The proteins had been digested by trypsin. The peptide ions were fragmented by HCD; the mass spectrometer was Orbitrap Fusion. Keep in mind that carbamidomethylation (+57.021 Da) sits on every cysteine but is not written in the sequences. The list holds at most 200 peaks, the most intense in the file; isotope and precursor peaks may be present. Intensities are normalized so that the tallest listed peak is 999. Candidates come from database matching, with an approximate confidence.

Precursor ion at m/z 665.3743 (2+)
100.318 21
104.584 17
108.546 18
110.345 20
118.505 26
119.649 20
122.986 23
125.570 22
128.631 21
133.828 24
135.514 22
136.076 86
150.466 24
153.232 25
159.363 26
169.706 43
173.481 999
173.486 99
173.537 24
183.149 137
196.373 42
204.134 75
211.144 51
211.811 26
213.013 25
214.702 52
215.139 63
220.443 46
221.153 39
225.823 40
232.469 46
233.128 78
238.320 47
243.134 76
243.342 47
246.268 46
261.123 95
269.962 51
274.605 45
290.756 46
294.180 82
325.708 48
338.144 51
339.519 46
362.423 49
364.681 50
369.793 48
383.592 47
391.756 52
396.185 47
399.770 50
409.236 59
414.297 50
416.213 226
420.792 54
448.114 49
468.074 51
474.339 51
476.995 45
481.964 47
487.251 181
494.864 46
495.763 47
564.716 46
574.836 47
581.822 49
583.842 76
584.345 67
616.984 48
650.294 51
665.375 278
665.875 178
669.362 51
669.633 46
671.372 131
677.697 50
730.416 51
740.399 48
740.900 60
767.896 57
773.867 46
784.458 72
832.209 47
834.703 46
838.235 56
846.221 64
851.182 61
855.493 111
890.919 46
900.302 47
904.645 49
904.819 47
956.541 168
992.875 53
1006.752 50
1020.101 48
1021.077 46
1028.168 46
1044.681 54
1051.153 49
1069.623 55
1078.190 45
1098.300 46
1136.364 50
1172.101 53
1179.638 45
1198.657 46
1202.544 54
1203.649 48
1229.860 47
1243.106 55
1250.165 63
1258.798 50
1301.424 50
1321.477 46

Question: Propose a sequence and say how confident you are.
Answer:
#1 YPITAIALAPDGK (99%)

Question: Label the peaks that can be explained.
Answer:
immonium Y	136.08
y2	204.13
a2	233.13
b2	261.12
y4	416.21
y5	487.25
y12-H2O 2+	574.84
y12 2+	583.84
y12 2+ M+1	584.35
p 2+	665.38
p 2+ M+1	665.88
y7	671.37
b7	730.42
y8	784.46
y9	855.49
y10	956.54
y11	1069.62

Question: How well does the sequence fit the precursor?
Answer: The error is 0.0 ppm relative to the theoretical m/z of 665.3743.

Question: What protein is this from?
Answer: Small-subunit processome Utp12 domain-containing protein (CHLRE_12g538500v5, A0A2K3D5C1), residues 161 to 173.

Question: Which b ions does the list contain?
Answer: b2 and b7.

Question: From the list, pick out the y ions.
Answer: y2, y4, y5, y7, y8, y9, y10, y11 and y12.